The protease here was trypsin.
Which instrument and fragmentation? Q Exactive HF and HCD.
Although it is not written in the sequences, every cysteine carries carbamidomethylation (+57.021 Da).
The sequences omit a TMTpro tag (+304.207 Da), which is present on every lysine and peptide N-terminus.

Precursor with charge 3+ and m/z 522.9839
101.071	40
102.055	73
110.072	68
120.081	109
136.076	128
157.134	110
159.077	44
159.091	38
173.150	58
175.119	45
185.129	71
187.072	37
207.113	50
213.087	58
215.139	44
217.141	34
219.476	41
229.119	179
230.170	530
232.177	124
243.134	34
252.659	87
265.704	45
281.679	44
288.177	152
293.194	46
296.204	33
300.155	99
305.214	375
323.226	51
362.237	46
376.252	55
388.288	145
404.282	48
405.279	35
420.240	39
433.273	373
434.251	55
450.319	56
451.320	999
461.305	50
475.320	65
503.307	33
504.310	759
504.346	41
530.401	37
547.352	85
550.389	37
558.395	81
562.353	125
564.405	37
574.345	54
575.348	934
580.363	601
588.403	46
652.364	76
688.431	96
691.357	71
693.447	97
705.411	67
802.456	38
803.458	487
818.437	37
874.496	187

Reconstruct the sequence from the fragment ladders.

A neutral mass of 1565.930 Da follows from the precursor at m/z 522.9839 with charge 3+.

y series (read from the C-terminus; start 19.018, water plus a proton):
y1 451.320: +432.302 = K(+304.21)
y2 580.363: +129.043 = E
y3 693.447: +113.084 = L/I
MH+ minus the last y ion: 873.49 = an unresolved gap

b series, reading in from the N-terminus, initial value a proton (1.007):
b1 433.273: +432.266 = Q with the terminal +304.21
b2 504.310: +71.037 = A
b3 575.348: +71.038 = A
b4 688.431: +113.083 = L/I
b5 803.458: +115.027 = D
b6 874.496: +71.038 = A
Taking water and the last b ion from MH+ leaves 674.43 = an unresolved gap

For the matched peptide, QAALDALEK, the calculated mass is 1565.927 Da. Note that the steps do not separate L from I.

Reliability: 99%
Fragment ions: imm Q at 101.071; imm E at 102.055; AL-CO internal at 157.134; DA-CO internal at 159.077; AL internal at 185.129; DA internal at 187.072; LE-CO internal at 215.139; LD internal at 229.119; LE internal at 243.134; y2-H2O(2+) at 281.679; ALD internal at 300.155; whole tag at 305.214; a1 at 405.279; b1 at 433.273; y1 at 451.320; b2 at 504.310; a3 at 547.352; y2-H2O at 562.353; b3 at 575.348; y2 at 580.363; b4 at 688.431; y3 at 693.447; b5 at 803.458; b6 at 874.496